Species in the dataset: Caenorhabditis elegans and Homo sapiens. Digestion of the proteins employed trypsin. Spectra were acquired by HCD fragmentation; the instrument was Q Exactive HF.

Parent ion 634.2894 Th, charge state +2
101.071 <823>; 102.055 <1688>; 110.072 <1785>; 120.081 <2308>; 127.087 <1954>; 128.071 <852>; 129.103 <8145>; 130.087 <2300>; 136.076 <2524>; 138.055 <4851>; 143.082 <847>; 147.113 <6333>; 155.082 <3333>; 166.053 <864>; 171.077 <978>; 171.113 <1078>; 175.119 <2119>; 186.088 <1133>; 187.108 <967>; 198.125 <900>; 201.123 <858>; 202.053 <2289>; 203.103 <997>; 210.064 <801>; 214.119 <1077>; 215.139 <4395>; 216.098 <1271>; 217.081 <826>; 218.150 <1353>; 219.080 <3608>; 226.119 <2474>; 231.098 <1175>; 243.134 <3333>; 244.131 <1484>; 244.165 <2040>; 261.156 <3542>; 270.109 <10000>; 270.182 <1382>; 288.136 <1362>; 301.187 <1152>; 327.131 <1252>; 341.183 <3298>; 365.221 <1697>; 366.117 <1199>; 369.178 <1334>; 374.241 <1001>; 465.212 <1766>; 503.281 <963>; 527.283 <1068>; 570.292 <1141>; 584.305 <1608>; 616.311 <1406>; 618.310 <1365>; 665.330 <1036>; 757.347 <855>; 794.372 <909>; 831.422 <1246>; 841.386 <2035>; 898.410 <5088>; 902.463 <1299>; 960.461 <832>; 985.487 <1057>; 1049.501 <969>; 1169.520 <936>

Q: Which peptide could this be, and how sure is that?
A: AM(+15.99)M(+15.99)ANVDELNK (0.99)

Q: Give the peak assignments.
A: 102.055 (imm E), 129.103 (y1-H2O), 130.087 (y1-NH3), 147.113 (y1), 155.082 (b2-CH4SO), 219.080 (b2), 244.131 (y2-NH3), 261.156 (y2), 366.117 (b3), 374.241 (y3), 503.281 (y4), 618.310 (y5), 831.422 (y7), 902.463 (y8), 1049.501 (y9)